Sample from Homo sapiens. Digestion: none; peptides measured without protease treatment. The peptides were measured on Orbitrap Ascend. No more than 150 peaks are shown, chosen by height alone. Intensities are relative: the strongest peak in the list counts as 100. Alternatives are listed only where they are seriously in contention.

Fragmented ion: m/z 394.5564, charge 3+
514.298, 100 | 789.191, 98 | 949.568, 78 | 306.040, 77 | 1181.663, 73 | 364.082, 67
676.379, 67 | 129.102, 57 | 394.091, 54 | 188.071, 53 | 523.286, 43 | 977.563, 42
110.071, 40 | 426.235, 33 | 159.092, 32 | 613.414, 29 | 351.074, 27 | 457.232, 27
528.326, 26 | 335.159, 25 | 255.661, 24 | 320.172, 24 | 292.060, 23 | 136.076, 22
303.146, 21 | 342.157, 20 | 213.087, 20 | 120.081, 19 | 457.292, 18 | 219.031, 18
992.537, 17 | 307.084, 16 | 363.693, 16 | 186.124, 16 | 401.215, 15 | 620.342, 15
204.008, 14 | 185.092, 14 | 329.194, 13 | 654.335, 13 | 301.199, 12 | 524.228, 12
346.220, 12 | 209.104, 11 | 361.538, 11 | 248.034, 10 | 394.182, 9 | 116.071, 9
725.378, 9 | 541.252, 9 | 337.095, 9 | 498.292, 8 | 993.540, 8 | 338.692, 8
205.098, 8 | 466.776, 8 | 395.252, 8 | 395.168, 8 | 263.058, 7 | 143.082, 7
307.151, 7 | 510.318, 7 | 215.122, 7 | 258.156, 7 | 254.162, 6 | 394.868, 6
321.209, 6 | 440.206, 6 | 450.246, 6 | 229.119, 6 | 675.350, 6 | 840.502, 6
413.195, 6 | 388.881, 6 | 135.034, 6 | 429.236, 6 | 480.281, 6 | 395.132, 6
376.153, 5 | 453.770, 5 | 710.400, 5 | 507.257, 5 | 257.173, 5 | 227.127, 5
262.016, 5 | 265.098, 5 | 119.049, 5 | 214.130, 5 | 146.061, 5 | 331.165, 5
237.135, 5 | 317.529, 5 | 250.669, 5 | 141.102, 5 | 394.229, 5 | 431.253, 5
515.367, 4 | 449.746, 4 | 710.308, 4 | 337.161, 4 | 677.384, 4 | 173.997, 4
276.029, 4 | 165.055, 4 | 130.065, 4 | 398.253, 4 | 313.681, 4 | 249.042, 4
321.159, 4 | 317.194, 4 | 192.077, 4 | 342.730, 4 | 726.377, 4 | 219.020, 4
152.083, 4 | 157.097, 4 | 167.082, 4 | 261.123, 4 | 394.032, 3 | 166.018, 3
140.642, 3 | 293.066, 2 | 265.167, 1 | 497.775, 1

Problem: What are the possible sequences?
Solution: {"RTAKALQAHW": "99%"}

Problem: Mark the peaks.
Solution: 110.07 = imm H | 159.09 = imm W | 205.10 = y1 | 255.66 = b5-H2O 2+ | 258.16 = b2 | 301.20 = a3 | 321.21 = b6 2+ | 329.19 = b3 | 342.16 = y2 | 388.88 = p-NH3 3+ | 413.20 = y3 | 457.29 = b4 | 480.28 = b9-H2O 2+ | 510.32 = b5-H2O | 524.23 = y4-NH3 | 528.33 = b5 | 541.25 = y4 | 654.34 = y5 | 725.38 = y6 | 726.38 = y6 isotope | 840.50 = b8 | 949.57 = a9 | 977.56 = b9 | 1181.66 = p

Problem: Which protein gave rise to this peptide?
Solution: Microspherule protein 1 (MCRS1, Q96EZ8), residues 246 to 255.

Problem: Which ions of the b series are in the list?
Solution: b2, b3, b4, b5, b6, b8 and b9.

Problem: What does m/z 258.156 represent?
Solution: Ion b2 is the peak at m/z 258.156: the first 2 residues (RT), charge 1+.

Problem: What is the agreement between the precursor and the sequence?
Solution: From the calculated m/z, 394.5561, an error of +0.7 ppm follows.